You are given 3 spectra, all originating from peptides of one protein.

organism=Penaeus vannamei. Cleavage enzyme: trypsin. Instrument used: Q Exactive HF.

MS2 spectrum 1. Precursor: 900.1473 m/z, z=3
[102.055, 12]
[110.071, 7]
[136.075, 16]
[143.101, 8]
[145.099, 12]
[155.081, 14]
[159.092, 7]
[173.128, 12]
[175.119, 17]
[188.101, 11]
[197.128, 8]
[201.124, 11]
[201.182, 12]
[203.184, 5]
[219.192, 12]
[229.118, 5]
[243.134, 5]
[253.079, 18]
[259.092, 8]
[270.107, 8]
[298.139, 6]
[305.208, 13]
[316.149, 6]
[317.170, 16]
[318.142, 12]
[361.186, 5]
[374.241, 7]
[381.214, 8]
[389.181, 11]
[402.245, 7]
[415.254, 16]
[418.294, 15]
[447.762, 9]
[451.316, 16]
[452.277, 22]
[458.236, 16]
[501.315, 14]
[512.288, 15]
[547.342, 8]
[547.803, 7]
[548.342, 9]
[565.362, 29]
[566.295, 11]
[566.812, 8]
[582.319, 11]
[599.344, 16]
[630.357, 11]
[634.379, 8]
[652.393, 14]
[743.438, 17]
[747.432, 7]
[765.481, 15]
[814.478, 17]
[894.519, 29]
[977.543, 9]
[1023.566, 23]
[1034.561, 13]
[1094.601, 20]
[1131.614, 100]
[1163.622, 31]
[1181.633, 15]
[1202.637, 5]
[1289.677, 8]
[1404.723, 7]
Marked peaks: y(10) at 1131.614 | b(8)-H2O at 1163.622 | b(5) at 894.519 | b(2) at 565.362 | b(6) at 1023.566 | b(1) at 452.277 | b(7) at 1094.601 | y(7) at 814.478 | y(1) at 175.119 | y(6) at 743.438 | Imm-Y at 136.075 | b(4) at 765.481 | b(8) at 1181.633 | y(4) at 501.315 | int(PG) at 155.081 | b(3) at 652.393 | y(9) at 1034.561 | Imm-E at 102.055 | int(IS-CO) at 173.128 | int(PGY) at 318.142 | int(APGY) at 389.181 | int(IS) at 201.124 | y(5) at 630.357 | y(8) at 977.543 | int(EE) at 259.092 | b(3)-H2O at 634.379 | y(12) at 1289.677 | y(13) at 1404.723 | y(3) at 402.245 | int(SID-H2O) at 298.139 | int(SID) at 316.149 | int(LE) at 243.134 | int(ID) at 229.118 | y(11) at 1202.637
Peptide: (+304.21)-FISLEEASIDSAPGYALEVNLR, probability 99%

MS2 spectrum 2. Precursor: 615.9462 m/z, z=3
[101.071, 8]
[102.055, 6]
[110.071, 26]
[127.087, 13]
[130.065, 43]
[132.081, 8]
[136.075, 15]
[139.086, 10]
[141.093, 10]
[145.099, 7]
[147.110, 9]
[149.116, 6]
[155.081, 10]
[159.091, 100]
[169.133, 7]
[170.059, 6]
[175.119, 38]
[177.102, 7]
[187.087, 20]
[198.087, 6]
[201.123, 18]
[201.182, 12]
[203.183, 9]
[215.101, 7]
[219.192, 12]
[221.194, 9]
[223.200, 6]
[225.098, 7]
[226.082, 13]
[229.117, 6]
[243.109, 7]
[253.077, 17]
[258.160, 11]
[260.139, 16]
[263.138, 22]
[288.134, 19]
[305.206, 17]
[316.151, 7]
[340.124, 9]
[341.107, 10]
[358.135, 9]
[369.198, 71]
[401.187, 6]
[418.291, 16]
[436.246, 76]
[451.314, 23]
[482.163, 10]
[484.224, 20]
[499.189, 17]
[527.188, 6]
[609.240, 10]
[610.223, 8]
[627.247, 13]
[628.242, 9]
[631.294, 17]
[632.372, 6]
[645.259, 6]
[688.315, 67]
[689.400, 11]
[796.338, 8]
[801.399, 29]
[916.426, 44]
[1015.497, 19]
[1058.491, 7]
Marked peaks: Imm-W at 159.091 | y(3) at 369.198 | y(6) at 688.315 | y(8) at 916.426 | y(1) at 175.119 | y(7) at 801.399 | Imm-H at 110.071 | y(4) at 484.224 | int(WT) at 288.134 | y(9) at 1015.497 | int(DL-CO) at 201.123 | y(5) at 631.294 | int(WT-CO) at 260.139 | b(2)-NH3 at 226.082 | b(5)-H2O at 627.247 | b(3)-NH3 at 341.107 | b(3)-H2O at 340.124 | b(3) at 358.135 | a(1) at 101.071 | b(2)-H2O at 225.098 | y(5) 2+ at 316.151 | b(2) at 243.109 | int(VD) at 215.101 | b(5) at 645.259 | b(4)-NH3 at 527.188 | int(DL) at 229.117
Peptide: QNDWTWVDLGFDGHR, probability 99%

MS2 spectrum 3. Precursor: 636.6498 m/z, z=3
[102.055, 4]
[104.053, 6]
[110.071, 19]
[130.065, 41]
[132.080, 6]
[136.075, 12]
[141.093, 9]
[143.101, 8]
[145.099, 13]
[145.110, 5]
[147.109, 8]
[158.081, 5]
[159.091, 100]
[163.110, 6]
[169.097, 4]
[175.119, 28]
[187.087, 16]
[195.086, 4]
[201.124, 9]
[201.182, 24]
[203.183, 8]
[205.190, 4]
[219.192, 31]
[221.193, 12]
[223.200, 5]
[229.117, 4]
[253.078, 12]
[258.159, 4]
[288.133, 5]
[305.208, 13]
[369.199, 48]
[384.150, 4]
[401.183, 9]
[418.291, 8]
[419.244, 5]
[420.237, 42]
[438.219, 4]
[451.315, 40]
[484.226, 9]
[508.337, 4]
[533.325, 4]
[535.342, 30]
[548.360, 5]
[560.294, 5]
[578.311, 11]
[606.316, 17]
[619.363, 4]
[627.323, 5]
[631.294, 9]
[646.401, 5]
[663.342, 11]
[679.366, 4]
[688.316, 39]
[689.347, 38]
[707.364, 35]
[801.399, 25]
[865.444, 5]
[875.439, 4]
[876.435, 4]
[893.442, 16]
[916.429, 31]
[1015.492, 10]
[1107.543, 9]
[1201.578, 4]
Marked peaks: Imm-W at 159.091 | y(3) at 369.199 | b(1) at 420.237 | y(6) at 688.316 | b(3)-H2O at 689.347 | b(3) at 707.364 | y(8) at 916.429 | y(1) at 175.119 | y(7) at 801.399 | Imm-H at 110.071 | b(2) at 606.316 | b(4) at 893.442 | y(9) at 1015.492 | int(DL-CO) at 201.124 | y(4) at 484.226 | b(6) at 1107.543 | int(WVD) at 401.183 | y(5) at 631.294 | int(WT) at 288.133 | int(GH) at 195.086 | b(4)-H2O at 875.439 | b(4)-H2O M+1 at 876.435 | a(3) at 679.366 | int(DL) at 229.117 | y(10) at 1201.578
Peptide: (+304.21)-DWTWVDLGFDGHR, probability 99%

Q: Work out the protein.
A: Uncharacterized protein (C7M84_005871, A0A423TGH7).

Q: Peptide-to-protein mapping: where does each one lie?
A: QNDWTWVDLGFDGHR (104-118), DWTWVDLGFDGHR (106-118), FISLEEASIDSAPGYALEVNLR (150-171).

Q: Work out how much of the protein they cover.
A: Sequence coverage: 37/310 residues, 12%.